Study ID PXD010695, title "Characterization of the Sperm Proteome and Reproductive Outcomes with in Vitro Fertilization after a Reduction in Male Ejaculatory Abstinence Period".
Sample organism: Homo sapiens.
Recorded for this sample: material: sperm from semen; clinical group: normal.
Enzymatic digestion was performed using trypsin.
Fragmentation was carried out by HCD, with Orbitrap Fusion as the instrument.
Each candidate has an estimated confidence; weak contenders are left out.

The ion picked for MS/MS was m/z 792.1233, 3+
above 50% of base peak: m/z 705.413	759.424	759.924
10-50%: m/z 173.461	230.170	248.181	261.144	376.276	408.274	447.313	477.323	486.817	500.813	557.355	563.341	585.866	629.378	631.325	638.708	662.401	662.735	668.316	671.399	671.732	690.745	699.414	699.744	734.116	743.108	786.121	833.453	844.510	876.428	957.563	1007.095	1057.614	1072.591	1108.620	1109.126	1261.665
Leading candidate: [+229.1629]-K[+229.1629]VEGQLGC[+57.0215]K[+229.1629]PEVTIE (confidence 99%)
PTMs: a TMT 6/10/11-plex tag on the N-terminus, a TMT 6/10/11-plex tag on K1, carbamidomethylation on C8 and a TMT 6/10/11-plex tag on K9 | Intensity explained: 25% | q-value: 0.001 | Measured neutral mass: 2373.348 Da
Fragment assignments: 230.17 = cleaved tag; 500.81 = b5^2+; 844.51 = b9^2+; 1057.61 = b13^2+; 557.36 = b6^2+; 957.56 = b11^2+; 1007.10 = b12^2+; 786.12 = p-18^3+; 408.27 = b3^2+; 1261.67 = y9; 585.87 = b7^2+; 261.14 = y2